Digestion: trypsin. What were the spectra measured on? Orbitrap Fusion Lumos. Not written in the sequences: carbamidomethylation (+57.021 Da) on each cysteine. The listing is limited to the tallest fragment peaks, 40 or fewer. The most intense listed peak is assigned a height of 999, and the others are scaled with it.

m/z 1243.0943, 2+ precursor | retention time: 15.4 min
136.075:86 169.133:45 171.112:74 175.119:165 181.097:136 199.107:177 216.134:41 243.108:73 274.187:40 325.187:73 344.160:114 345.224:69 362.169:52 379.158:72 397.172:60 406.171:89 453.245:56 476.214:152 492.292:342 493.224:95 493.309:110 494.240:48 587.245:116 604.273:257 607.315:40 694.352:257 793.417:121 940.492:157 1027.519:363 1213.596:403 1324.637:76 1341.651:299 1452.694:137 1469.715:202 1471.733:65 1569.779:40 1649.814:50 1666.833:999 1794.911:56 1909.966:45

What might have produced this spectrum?
SEPTYNQPVQQWSFVSDFAVR
P(correct): 0.99

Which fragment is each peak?
y1+: 175.119
y2+: 274.187
y3+: 345.224
y4+: 492.292
y5+: 607.315
y6+: 694.352
y7+: 793.417
y8+: 940.492
y9+: 1027.519
y10+: 1213.596
y11+: 1341.651
y12+: 1469.715
y11-NH3+: 1324.637
y12-NH3+: 1452.694
b4-H2O+: 397.172
AV internal: 171.112
PT-H2O internal: 181.097
PT internal: 199.107
NQ internal: 243.108
QPV internal: 325.187
PTY-H2O internal: 344.160
PTY internal: 362.169
TYN internal: 379.158
YNQ internal: 406.171
QPVQ internal: 453.245
PTYN internal: 476.214
PTYNQ internal: 604.273
imm. Y: 136.075

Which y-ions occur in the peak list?
y1, y2, y3, y4, y5, y6, y7, y8, y9, y10, y11 and y12.

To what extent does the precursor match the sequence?
m/z calculated: 1243.0928. Resulting error: +1.2 ppm.

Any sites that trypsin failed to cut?
Missed cleavages: none.

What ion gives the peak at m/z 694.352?
m/z 694.352 is y6+: the last 6 residues (SDFAVR), charge 1+.